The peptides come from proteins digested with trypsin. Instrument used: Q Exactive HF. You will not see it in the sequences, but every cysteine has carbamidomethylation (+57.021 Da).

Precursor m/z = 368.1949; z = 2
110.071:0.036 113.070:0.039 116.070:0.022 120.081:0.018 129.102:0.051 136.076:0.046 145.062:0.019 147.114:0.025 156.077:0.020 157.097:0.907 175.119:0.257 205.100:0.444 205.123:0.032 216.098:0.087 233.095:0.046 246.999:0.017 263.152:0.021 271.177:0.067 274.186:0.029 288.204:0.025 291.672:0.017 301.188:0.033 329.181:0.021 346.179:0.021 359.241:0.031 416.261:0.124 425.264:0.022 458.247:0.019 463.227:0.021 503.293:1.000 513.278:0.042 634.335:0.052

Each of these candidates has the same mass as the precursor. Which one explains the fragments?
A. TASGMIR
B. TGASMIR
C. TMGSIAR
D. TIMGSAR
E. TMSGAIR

E, namely TMSGAIR.

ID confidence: 0.99
Labelled peaks: 145.06 = SG internal, 175.12 = y1, 205.10 = a2, 216.10 = SGA internal, 233.10 = b2, 271.18 = y2-17, 288.20 = y2, 329.18 = SGAI internal, 359.24 = y3, 416.26 = y4, 503.29 = y5, 634.34 = y6